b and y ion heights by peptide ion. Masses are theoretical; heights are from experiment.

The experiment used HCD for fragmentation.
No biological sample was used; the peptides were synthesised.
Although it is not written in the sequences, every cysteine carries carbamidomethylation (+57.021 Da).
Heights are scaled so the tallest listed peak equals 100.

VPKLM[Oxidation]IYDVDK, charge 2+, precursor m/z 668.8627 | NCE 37
147.1128	77	y_1
197.1284	31	b_2
262.1397	100	y_2
325.2234	23	b_3
361.2082	58	y_3
438.3075	30	b_4
476.2351	38	y_4
488.7622	2	b_8^2
570.8021	24	y_9^2
585.3429	11	b_5
619.3285	65	y_10^2
639.2985	44	y_5
698.4269	14	b_6
752.3825	32	y_6
899.4179	20	y_7
976.5172	18	b_8
1012.5020	34	y_8
1140.5969	12	y_9
1237.6497	4	y_10

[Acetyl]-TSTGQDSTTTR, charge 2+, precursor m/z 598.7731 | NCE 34
175.1190	19	y_1
276.1666	14	y_2
332.1452	4	b_3
377.2143	18	y_3
404.6934	3	y_7^2
478.2620	22	y_4
483.7280	3	y_9^2
527.2440	3	y_10^2
565.2940	65	y_5
680.3210	85	y_6
808.3795	40	y_7
865.4010	100	y_8
966.4487	22	y_9
1053.4807	7	y_10

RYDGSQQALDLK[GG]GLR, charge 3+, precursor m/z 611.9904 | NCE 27
175.1190	14	y_1
288.2030	5	y_2
290.1297	3	b_5^2
294.1848	6	y_4^2
320.1717	5	b_2
345.2245	40	y_3
350.7269	14	y_5^2
354.1590	20	b_6^2
408.2403	9	y_6^2
418.1883	41	b_7^2
435.1987	13	b_3
453.7068	45	b_8^2
464.7823	20	y_7^2
492.2201	8	b_4
500.3009	11	y_8^2
510.2489	10	b_9^2
564.3302	2	y_9^2
567.7623	8	b_10^2
579.2521	22	b_5
587.3624	32	y_4
700.4464	31	y_5
707.3107	46	b_6
745.3734	8	b_12^2
773.8840	3	b_13^2
815.4734	100	y_6
830.4261	2	b_14^2
835.3693	33	b_7
906.4064	46	b_8
928.5574	74	y_7
999.5945	44	y_8
1019.4905	10	b_9
1127.6531	11	y_9
1134.5175	16	b_10
1247.6014	7	b_11

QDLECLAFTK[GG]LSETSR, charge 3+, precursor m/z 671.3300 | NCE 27
175.1190	4	y_1
244.0928	15	b_2
262.1510	5	y_2
290.1403	2	y_5^2
346.6823	2	y_6^2
357.1768	8	b_3
363.1987	14	y_3
467.7513	26	y_7^2
486.2195	8	b_4
492.2412	23	y_4
518.2751	45	y_8^2
579.2733	100	y_5
591.8093	35	y_9^2
627.3279	35	y_10^2
646.2501	3	b_5
683.8699	15	y_11^2
692.3574	73	y_6
759.3342	4	b_6
763.8852	34	y_12^2
828.4065	18	y_13^2
830.3713	10	b_7
875.9194	2	b_14^2
884.9485	14	y_14^2
934.4952	20	y_7
942.4620	7	y_15^2
977.4397	5	b_8
1035.5430	25	y_8
1078.4874	4	b_9
1182.6113	16	y_9
1253.6484	9	y_10
1366.7325	2	y_11

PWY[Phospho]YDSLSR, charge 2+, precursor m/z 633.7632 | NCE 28
175.1190	8	y_1
262.1510	8	y_2
284.1393	38	b_2
375.2350	4	y_3
462.2671	36	y_4
527.1690	23	b_3
577.2940	12	y_5
585.2368	54	y_8^2
690.2324	4	b_4
740.3574	39	y_6
805.2593	15	b_5
892.2913	3	b_6
983.3870	100	y_7
1169.4663	58	y_8

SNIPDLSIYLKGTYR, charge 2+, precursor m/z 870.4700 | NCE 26
175.1190	1	y_1
202.0822	41	b_2
315.1663	10	b_3
496.2514	8	y_4
527.2460	1	b_5
607.3506	5	y_10^2
624.3464	5	y_5
640.3301	3	b_6
713.3904	100	y_12^2
727.3621	2	b_7
737.4304	4	y_6
769.9325	11	y_13^2
840.4462	1	b_8
900.4938	10	y_7
1013.5778	5	y_8
1100.6099	12	y_9
1213.6940	4	y_10
1328.7208	3	y_11
1425.7737	35	y_12

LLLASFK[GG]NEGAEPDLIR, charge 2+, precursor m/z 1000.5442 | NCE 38
175.1190	37	y_1
227.1754	98	b_2
288.2030	10	y_2
340.2595	23	b_3
401.2871	60	y_3
613.3668	100	y_5
742.4094	16	y_6
813.4465	13	y_7
870.4680	81	y_8
999.5106	32	y_9
1113.5535	74	y_10
1355.6914	28	y_11
1502.7598	20	y_12
1589.7919	24	y_13
1660.8290	13	y_14